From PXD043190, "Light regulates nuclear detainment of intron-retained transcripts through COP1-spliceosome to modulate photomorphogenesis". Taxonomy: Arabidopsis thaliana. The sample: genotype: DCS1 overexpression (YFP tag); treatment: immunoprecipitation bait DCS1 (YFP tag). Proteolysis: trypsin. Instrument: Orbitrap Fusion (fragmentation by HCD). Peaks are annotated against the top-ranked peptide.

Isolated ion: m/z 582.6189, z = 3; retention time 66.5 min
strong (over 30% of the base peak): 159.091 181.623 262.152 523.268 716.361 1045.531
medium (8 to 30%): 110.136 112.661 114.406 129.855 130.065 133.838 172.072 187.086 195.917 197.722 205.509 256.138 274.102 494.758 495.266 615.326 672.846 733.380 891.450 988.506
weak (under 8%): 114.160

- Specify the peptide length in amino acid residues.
  The peptide has 17 residues.

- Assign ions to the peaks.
    262.152 y2 +SR
  733.380 y6
  891.450 y8 +TG
  988.506 y9 +P
  494.758 y9 2+
  1045.531 y10 +G
  523.268 y10 2+
  615.326 y12 2+ +AI
  672.846 y13 2+ +D
  716.361 y14 2+ +S
  274.102 internal-SDA
  159.091 imm. W

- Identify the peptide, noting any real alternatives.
  AGWSDAIGPTGLDKDSR
Confidence in the match: near certain

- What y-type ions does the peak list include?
  y2, y6, y8, y9, y10, y12, y13 and y14.